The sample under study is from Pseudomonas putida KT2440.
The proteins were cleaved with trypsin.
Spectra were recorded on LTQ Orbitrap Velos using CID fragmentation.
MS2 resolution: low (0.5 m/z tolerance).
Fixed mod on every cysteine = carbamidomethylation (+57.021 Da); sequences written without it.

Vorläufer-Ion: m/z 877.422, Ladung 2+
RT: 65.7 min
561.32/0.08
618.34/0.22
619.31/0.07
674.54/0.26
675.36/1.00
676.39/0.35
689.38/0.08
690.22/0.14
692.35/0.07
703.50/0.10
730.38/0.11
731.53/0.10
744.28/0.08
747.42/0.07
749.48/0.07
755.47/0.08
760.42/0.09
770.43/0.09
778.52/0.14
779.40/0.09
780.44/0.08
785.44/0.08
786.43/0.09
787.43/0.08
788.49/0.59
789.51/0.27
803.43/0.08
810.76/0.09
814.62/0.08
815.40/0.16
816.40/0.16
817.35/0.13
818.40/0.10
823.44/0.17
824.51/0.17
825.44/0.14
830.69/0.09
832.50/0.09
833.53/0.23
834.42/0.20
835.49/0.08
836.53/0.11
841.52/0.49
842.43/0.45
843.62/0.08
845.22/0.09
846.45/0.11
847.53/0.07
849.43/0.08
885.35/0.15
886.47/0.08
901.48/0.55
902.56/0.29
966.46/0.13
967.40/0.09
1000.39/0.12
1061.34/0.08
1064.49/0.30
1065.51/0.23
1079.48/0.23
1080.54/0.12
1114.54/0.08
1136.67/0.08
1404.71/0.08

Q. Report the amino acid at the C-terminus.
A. Lysine, i.e. K.

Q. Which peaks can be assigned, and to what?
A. y5 561.32 | y6 618.34 | y6 iso1 619.31 | y12++ 674.54 | y7 675.36 | y7 iso1 676.39 | b6 690.22 | y14++ 760.42 | y8-H2O 770.43 | y8 788.49 | y8 iso1 789.51 | y9 901.48 | y9 iso1 902.56 | b8 966.46 | b8 iso1 967.40 | y10 1064.49 | y10 iso1 1065.51 | b9 1079.48 | b9 iso1 1080.54 | b10 1136.67 | y13 1404.71

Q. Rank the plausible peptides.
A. AYDGPWYLLGGDDALK (very strong)

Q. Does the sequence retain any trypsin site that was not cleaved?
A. None were missed.

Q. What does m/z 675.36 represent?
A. The annotation at m/z 675.36 is y7, which stands for the last 7 residues (GGDDALK), charge 1+.

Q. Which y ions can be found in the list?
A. y5, y6, y7, y8, y9, y10, y12, y13 and y14.